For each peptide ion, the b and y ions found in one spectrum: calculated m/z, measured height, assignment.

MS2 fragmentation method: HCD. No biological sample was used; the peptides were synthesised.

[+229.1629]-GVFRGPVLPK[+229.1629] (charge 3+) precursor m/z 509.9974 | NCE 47
237.168; 60 (y2++),
287.192; 160 (b1),
345.218; 120 (b4++),
373.729; 30 (b5++),
376.276; 400 (y1),
386.260; 430 (b2),
422.256; 40 (b6++),
471.790; 60 (b7++),
473.328; 999 (y2),
528.332; 50 (b8++),
533.328; 220 (b3),
586.413; 110 (y3),
689.430; 30 (b4),
782.534; 20 (y5),
839.555; 30 (y6),
843.504; 20 (b6),
942.572; 40 (b7),
1055.656; 20 (b8)

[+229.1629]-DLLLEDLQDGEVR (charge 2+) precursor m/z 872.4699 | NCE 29
175.119; 170 (y1),
274.187; 260 (y2),
345.197; 290 (b1),
458.281; 140 (b2),
460.251; 999 (y4),
571.365; 290 (b3),
575.278; 210 (y5),
684.449; 160 (b4),
813.492; 200 (b5),
816.421; 589 (y7),
928.519; 549 (b6),
931.448; 130 (y8),
1041.603; 70 (b7),
1060.491; 120 (y9),
1169.661; 200 (b8),
1173.575; 140 (y10),
1284.688; 599 (b9),
1286.659; 110 (y11),
1399.743; 70 (y12),
1470.753; 160 (b11)

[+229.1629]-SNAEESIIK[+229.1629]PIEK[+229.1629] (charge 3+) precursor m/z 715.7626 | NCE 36
317.202; 60 (b1),
358.231; 10 (y4++),
376.276; 140 (y1),
431.245; 50 (b2),
502.282; 50 (b3),
505.318; 100 (y2),
536.860; 140 (y5++),
593.402; 100 (y6++),
618.402; 40 (y3),
631.325; 90 (b4),
649.944; 40 (y7++),
693.460; 80 (y8++),
715.455; 999 (y4),
715.916; 599 (b9++),
757.982; 50 (y9++),
760.367; 100 (b5),
764.443; 10 (b10++),
820.985; 50 (b11++),
822.503; 40 (y10++),
847.399; 150 (b6),
858.021; 40 (y11++),
885.506; 70 (b12++),
915.043; 50 (y12++),
960.484; 140 (b7),
1073.568; 110 (b8),
1185.797; 30 (y6),
1385.913; 10 (y8),
1430.826; 20 (b9)

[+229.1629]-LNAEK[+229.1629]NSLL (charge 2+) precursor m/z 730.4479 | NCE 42
245.186; 30 (y2),
343.254; 999 (b1),
457.297; 939 (b2),
507.821; 230 (b5++),
528.334; 539 (b3),
564.843; 509 (b6++),
608.359; 619 (b7++),
657.377; 839 (b4),
664.901; 110 (b8++),
803.519; 330 (y5),
932.561; 140 (y6),
1003.599; 160 (y7),
1117.641; 270 (y8)

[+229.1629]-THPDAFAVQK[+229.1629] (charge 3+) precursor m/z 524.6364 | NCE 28
252.671; 70 (y2++),
302.205; 80 (y3++),
331.218; 10 (b1),
337.724; 10 (y4++),
340.682; 310 (b4++),
376.200; 539 (b5++),
376.276; 270 (y1),
411.258; 20 (y5++),
449.735; 629 (b6++),
468.277; 220 (b2),
485.253; 999 (b7++),
504.334; 679 (y2),
534.787; 160 (b8++),
552.816; 60 (y8++),
598.817; 40 (b9++),
603.403; 350 (y3),
674.440; 190 (y4),
680.357; 20 (b4),
751.394; 40 (b5),
821.508; 40 (y5),
892.545; 20 (y6),
898.462; 40 (b6),
969.499; 50 (b7),
1068.568; 20 (b8)

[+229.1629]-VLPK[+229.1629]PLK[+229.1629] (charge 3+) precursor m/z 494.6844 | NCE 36
293.710; 10 (y3++),
329.239; 500 (b1),
376.276; 200 (y1),
442.323; 430 (b2),
448.820; 260 (b4++),
472.339; 40 (y4++),
489.360; 60 (y2),
497.347; 10 (b5++),
520.865; 999 (y5++),
553.889; 80 (b6++),
577.407; 629 (y6++),
586.413; 659 (y3),
896.633; 20 (b4),
943.670; 30 (y4),
1040.723; 80 (y5)